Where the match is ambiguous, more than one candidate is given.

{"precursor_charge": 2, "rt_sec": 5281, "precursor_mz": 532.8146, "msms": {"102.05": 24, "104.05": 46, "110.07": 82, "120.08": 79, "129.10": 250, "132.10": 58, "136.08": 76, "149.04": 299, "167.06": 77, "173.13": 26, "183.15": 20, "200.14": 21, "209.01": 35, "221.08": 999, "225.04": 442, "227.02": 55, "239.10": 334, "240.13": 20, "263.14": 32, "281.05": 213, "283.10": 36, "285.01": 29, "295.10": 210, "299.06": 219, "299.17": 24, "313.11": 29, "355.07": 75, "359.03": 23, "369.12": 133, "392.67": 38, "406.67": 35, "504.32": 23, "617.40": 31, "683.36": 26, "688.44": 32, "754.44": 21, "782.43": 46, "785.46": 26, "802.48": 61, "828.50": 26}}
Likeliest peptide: KYLVLANML
Confidence: 0.90
Monoisotopic mass: 1063.6100 Da
Mass error: +4.4 ppm
Matched intensity: 9%
Backbone bonds with an ion: 5 of 8
Source protein: COP9 signalosome complex subunit 2 (COPS2, P61201)
Location: 278-286
Taxon: Homo sapiens
Residues whose order the peaks leave open: K1-V4
Matched peaks: Y immonium at 136.08, b(7)+ at 802.48, y(1)+ at 132.10, M immonium at 104.05, y(2)+ at 263.14, b(6)+ at 688.44, b(5)+ at 617.40, b(7)-NH3+ at 785.46, b(4)+ at 504.32

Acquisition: Sample origin: Homo sapiens. The sample: clinical group: metastatic ovarian cancer; extract: HLA class I immunopeptidome. Measurement was carried out with no protease digestion. For these measurements the instrument was Orbitrap Eclipse and fragmentation was done by HCD.